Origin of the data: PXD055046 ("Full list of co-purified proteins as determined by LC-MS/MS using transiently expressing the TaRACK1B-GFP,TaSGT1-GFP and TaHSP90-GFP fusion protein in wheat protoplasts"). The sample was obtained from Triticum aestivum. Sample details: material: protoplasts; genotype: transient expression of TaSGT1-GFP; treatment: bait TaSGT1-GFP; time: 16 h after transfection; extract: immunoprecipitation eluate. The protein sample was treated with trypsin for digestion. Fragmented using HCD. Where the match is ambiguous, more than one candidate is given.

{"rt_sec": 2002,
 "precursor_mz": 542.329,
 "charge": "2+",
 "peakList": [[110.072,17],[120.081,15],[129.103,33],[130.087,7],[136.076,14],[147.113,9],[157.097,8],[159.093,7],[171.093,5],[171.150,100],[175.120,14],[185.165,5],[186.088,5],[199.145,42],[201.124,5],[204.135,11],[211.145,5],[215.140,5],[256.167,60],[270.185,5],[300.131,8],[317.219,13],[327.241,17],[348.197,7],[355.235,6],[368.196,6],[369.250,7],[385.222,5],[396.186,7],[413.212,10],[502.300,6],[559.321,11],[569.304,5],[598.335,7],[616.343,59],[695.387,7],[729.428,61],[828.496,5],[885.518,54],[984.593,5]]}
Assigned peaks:
y(1) +K	147.113
y(2) +G	204.135
y(3) +L	317.219
y(5) +GQ	502.300
y(6) +G	559.321
y(7) +G	616.343
y(8) +L	729.428
y(9) +V	828.496
y(10) +G	885.518
y(11) +V	984.593
b(2) +VV	199.145
b(3) +G	256.167
b(4) +V	355.235
y(1)-H2O	129.103
y(1)-NH3	130.087
a(2)	171.150
a(4)	327.241
internal VG	157.097
internal GQ	186.088
internal GGGQ	300.131
internal VGVL	369.250
Best hit: VVGVLGGGQLGK
Match probability: 99%
Modified residues: none
Formula: C48H86N14O14
Matched intensity: 78%
Bond coverage: 10 of 11
Observed mass: 1082.643 Da
Stretches of unproven order: G8-Q9